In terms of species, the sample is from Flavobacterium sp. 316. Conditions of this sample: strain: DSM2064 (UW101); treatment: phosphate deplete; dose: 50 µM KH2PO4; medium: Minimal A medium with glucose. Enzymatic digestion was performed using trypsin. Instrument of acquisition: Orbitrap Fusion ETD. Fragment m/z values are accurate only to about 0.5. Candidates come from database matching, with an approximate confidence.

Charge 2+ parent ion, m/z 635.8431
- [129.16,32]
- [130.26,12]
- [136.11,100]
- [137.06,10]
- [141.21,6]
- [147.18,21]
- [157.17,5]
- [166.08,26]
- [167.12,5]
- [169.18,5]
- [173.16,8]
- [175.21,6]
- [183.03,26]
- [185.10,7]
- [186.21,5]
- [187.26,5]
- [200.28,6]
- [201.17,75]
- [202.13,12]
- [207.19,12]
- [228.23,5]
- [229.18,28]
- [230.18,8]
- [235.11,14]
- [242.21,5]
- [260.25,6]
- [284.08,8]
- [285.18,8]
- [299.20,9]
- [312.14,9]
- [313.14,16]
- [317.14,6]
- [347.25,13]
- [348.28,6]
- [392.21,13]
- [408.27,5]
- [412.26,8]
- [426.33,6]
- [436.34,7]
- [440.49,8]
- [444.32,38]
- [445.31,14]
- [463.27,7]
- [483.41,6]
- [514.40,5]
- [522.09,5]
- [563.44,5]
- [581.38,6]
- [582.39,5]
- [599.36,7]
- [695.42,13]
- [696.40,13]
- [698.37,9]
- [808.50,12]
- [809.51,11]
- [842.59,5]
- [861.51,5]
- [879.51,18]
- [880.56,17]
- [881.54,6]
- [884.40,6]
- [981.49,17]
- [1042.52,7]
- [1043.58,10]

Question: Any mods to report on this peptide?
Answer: None.

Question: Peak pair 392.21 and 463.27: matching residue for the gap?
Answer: A difference of 71.06 is observed; it matches alanine (A), residue mass 71.04.

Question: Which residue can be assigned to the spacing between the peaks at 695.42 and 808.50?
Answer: A residue mass of 113.08, that of leucine or isoleucine (L/I), matches the observed gap of 113.08.

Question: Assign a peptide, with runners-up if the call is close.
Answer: DLYALNHPSLK
Match confidence: 0.99
Not ruled out: none

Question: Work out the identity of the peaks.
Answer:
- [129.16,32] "y1-H2O"
- [130.26,12] "?"
- [136.11,100] "imm Y"
- [137.06,10] "?"
- [141.21,6] "?"
- [147.18,21] "y1"
- [157.17,5] "?"
- [166.08,26] "?"
- [167.12,5] "?"
- [169.18,5] "?"
- [173.16,8] "?"
- [175.21,6] "?"
- [183.03,26] "?"
- [185.10,7] "?"
- [186.21,5] "?"
- [187.26,5] "?"
- [200.28,6] "?"
- [201.17,75] "a2"
- [202.13,12] "?"
- [207.19,12] "?"
- [228.23,5] "?"
- [229.18,28] "b2"
- [230.18,8] "?"
- [235.11,14] "?"
- [242.21,5] "y2-H2O"
- [260.25,6] "y2"
- [284.08,8] "?"
- [285.18,8] "?"
- [299.20,9] "?"
- [312.14,9] "?"
- [313.14,16] "?"
- [317.14,6] "?"
- [347.25,13] "y3"
- [348.28,6] "?"
- [392.21,13] "b3"
- [408.27,5] "?"
- [412.26,8] "?"
- [426.33,6] "y4-H2O"
- [436.34,7] "?"
- [440.49,8] "?"
- [444.32,38] "y4"
- [445.31,14] "?"
- [463.27,7] "b4"
- [483.41,6] "?"
- [514.40,5] "?"
- [522.09,5] "?"
- [563.44,5] "y5-H2O"
- [581.38,6] "y5"
- [582.39,5] "?"
- [599.36,7] "?"
- [695.42,13] "y6"
- [696.40,13] "?"
- [698.37,9] "?"
- [808.50,12] "y7"
- [809.51,11] "?"
- [842.59,5] "?"
- [861.51,5] "y8-H2O"
- [879.51,18] "y8"
- [880.56,17] "?"
- [881.54,6] "?"
- [884.40,6] "?"
- [981.49,17] "?"
- [1042.52,7] "y9"
- [1043.58,10] "?"

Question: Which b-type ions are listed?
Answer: b2, b3 and b4.

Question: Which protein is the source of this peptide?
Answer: Phosphoinositide phospholipase C, Ca2+-dependent (SAMN02927916_4102, A0ABY0M5N5, Flavobacterium anhuiense), residues 243 to 253 (not unique: other genes encoding it, 2).

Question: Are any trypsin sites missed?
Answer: No, none.

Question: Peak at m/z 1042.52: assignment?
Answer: The peak at m/z 1042.52 is the ion y9, which here means the last 9 residues (YALNHPSLK), charge 1+.